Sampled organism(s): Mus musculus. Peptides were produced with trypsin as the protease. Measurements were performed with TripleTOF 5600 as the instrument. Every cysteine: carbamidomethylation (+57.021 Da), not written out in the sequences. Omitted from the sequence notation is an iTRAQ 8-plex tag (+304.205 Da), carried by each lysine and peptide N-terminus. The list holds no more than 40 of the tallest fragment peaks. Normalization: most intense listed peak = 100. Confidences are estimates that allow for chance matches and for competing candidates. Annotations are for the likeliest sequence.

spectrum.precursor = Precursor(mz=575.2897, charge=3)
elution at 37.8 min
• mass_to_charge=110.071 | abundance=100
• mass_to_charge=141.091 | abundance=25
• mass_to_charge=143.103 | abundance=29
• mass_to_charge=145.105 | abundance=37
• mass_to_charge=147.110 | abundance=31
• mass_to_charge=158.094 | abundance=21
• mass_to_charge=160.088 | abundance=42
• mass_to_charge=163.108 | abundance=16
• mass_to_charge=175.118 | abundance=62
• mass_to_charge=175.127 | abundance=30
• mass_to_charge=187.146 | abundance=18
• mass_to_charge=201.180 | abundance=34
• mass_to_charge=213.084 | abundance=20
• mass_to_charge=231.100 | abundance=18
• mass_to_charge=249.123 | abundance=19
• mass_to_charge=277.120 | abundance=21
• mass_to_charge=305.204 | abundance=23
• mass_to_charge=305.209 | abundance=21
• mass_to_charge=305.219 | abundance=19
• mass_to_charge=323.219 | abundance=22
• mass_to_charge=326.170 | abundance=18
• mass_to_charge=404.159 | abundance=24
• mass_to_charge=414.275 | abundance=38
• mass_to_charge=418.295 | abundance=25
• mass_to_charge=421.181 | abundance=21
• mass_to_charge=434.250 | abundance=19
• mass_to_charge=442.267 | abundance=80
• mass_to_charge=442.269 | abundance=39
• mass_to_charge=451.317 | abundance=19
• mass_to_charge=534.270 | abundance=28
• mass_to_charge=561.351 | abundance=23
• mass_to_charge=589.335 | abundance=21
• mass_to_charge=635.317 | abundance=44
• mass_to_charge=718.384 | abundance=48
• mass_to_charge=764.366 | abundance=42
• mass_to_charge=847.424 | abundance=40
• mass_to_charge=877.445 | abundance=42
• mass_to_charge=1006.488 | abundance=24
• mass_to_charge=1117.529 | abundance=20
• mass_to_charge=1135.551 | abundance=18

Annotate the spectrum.
y1 = 175.118, y3 = 421.181, y4 = 534.270, y5 = 635.317, y6 = 764.366, y7 = 877.445, y8 = 1006.488, y9 = 1135.551, b1 = 442.269, b2 = 589.335, b3 = 718.384, b4 = 847.424, y1-17 = 158.094, y3-17 = 404.159, y9-18 = 1117.529, a1 = 414.275, a2 = 561.351, internal-FE-28 = 249.123, internal-FE = 277.120, imm. H = 110.071

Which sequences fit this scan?
HFEELETIMDR - 0.99

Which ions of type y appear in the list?
y1, y3, y4, y5, y6, y7, y8 and y9.

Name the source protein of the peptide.
SWI/SNF complex subunit SMARCC1 (Smarcc1, P97496), residues 912 to 922 (not unique: other genes encoding it, 1).